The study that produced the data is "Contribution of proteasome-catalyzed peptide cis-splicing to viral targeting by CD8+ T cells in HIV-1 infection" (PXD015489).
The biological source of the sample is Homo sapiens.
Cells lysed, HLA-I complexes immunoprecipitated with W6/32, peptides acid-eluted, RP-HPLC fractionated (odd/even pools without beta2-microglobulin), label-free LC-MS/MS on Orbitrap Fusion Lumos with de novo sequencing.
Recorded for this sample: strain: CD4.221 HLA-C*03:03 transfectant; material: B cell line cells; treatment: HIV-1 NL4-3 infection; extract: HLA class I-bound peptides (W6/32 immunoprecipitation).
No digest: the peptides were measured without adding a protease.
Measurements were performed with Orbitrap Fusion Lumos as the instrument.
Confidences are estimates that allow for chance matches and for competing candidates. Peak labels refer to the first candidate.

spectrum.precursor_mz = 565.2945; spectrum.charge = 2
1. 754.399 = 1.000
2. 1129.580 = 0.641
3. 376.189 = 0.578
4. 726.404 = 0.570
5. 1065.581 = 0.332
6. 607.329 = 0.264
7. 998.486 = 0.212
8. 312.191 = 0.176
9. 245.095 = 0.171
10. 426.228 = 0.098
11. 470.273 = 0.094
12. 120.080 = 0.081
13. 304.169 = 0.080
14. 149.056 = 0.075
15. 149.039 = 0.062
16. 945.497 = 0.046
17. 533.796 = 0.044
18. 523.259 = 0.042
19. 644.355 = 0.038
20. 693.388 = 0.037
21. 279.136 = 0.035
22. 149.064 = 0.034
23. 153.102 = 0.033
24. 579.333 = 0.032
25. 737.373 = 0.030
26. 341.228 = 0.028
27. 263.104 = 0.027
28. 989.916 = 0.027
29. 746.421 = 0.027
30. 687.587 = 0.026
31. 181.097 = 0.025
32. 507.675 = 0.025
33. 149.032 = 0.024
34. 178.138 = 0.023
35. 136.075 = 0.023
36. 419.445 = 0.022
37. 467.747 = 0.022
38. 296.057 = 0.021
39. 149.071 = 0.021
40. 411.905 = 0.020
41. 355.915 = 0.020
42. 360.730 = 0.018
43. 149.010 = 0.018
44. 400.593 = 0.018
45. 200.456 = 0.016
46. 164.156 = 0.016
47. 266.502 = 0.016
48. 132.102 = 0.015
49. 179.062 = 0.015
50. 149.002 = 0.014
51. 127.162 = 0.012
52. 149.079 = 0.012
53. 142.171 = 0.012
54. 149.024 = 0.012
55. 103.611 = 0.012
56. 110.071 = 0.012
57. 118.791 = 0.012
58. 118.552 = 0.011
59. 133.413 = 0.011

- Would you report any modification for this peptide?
  Yes, modified as follows: oxidation on M8.

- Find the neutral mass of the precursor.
  Multiplying (m/z − 1.00728) by 2 gives a neutral mass of 1128.574 Da.

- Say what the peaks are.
  110.071 imm. H
120.080 imm. F
132.102 y1
245.095 internal PM(+15.99)
279.136 y2
304.169 b5++
312.191 y3-CH4SO
341.228 b3
376.189 y3
426.228 b7++
470.273 b4
523.259 y4
579.333 a5
607.329 b5
726.404 a6
737.373 b6-NH3
754.399 b6
998.486 b8
1129.580 p

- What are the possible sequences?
  RALEHFPM(+15.99)L (0.99)

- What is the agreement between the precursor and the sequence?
  -0.5 ppm, based on a calculated m/z of 565.2948.

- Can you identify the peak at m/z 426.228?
  The ion b7++ accounts for m/z 426.228: the first 7 residues (RALEHFP), charge 2+.

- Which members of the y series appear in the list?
  y1, y2, y3 and y4.

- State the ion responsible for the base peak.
  The peak at m/z 754.399 belongs to b6, i.e. the first 6 residues (RALEHF), charge 1+.